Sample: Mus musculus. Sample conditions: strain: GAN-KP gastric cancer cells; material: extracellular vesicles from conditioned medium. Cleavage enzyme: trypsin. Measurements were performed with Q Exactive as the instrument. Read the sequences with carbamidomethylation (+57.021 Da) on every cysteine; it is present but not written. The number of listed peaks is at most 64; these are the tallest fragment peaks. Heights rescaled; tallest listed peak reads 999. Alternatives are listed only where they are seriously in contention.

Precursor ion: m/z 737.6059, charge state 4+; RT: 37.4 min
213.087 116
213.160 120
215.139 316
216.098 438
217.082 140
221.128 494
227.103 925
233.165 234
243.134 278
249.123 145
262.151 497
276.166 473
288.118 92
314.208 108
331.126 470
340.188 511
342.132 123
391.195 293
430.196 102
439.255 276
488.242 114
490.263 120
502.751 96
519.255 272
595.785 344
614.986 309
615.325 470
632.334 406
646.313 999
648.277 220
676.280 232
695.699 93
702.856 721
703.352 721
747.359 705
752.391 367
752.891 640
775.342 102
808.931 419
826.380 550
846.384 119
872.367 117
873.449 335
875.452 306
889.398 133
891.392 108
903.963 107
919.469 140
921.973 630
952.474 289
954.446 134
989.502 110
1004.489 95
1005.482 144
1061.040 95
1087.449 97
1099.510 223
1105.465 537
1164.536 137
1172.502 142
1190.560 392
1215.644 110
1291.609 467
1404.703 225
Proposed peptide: TNDVKDSETDPELVITGEEKDIQESR (99%)
Modified residues: none; Molecular formula: C121H199N33O52; Calculated mass: 2946.3942 Da; Error: +0.1 ppm; Intensity explained: 76%; Backbone bonds with an ion: 18 of 25; Species: Mus musculus
Marked peaks:
213.087 int. DP
213.160 int. LV
215.139 int. IT
216.098 b2
217.082 int. SE
227.103 int. PE
243.134 int. EL
262.151 y2
288.118 int. TGE
314.208 int. VIT
331.126 b3
340.188 int. PEL
342.132 int. DPE
391.195 y3
430.196 b4
439.255 int. PELV
502.751 y8 2+
519.255 y4
595.785 y10 2+
614.986 y16 3+
615.325 y16 3+ 13C
632.334 y5
646.313 y11 2+
702.856 y12 2+
703.352 y12 2+ 13C
747.359 y6
752.391 y13 2+
752.891 y13 2+ 13C
808.931 y14 2+
872.367 b8-NH3
873.449 y15 2+
875.452 y7
889.398 b8
921.973 y16 2+
1004.489 y8
1087.449 b10-H2O
1105.465 b10
1190.560 y10
1291.609 y11
1404.703 y12